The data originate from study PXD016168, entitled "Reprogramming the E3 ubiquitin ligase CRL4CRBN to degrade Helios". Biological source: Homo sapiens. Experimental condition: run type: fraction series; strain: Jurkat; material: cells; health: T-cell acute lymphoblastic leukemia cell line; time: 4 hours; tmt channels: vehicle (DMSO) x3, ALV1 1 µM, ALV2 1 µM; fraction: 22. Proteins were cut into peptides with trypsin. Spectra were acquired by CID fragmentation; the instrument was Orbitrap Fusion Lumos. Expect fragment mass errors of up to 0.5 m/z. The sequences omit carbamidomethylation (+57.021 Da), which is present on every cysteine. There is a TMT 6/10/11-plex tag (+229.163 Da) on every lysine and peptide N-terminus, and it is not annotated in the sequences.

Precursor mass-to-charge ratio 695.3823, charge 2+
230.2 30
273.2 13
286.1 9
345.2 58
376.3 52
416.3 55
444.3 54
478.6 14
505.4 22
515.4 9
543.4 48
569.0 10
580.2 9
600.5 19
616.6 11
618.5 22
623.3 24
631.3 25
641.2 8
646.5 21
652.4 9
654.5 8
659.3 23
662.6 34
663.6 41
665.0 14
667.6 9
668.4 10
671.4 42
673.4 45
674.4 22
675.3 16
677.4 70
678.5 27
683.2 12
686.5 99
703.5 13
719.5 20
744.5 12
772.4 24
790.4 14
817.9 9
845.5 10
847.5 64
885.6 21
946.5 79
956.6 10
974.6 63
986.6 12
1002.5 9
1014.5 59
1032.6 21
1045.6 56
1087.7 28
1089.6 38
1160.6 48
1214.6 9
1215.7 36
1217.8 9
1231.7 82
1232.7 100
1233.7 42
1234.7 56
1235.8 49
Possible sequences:
- DVVGSGTELQR (0.99)
Formula: C55[13C]4H101N16[15N]O21 | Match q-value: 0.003 | Taxon: Homo sapiens | Measured neutral mass: 1388.750 Da | Order taken from the database: none
Identified fragments: y2-NH3 = 286.1, b1 = 345.2, y3 or a2 = 416.3, b2 = 444.3, a3 = 515.4, b3 = 543.4, b4 = 600.5, y5 = 646.5, precursor-H2O++ = 686.5, y6 = 703.5, b6 = 744.5, y7-H2O = 772.4, y7 = 790.4, b7 = 845.5, y8 = 847.5, y9 = 946.5, b8-H2O = 956.6, b8 = 974.6, y10 = 1045.6, b9 = 1087.7, b10 = 1215.7